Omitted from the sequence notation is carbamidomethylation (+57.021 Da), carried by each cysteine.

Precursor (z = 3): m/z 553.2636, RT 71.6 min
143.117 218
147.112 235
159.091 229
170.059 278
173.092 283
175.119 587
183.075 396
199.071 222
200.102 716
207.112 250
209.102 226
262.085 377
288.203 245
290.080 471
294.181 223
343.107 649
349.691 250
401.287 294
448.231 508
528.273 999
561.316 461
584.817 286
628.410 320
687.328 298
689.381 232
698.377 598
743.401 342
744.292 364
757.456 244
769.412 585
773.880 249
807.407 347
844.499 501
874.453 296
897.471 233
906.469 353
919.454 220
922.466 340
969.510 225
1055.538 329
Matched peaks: a2 173.09, y1 175.12, b2-H2O 183.08, int. AQ 200.10, int. AH 209.10, int. CE-CO 262.09, int. CE 290.08, b3-H2O 343.11, y6²⁺ 349.69, y4 448.23, y10²⁺ 528.27, y5 561.32, y11²⁺ 584.82, y6 698.38, y7 769.41, y8 897.47, y10 1055.54
Potential peptides:
1. EACEISAQAHLAAMR, 0.99
Modified residues: only the fixed ones
Chemical formula: C67H112N22O23S2
Calculated monoisotopic mass: 1656.7712 Da
Precursor error: -1.3 ppm
Matched intensity: 55%
Backbone bonds with an ion: 8 of 14
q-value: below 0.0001

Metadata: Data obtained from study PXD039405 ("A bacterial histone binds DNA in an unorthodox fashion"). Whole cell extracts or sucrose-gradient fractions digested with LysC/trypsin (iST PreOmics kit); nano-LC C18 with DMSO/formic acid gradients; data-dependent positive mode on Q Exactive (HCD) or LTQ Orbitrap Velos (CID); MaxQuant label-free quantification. Recorded for this sample: organism: Bdellovibrio bacteriovorus; material: cells; extract: whole cell extract; method: Q Exactive, HCD, 120 min gradient. Protease used: trypsin. The fragmentation method was HCD.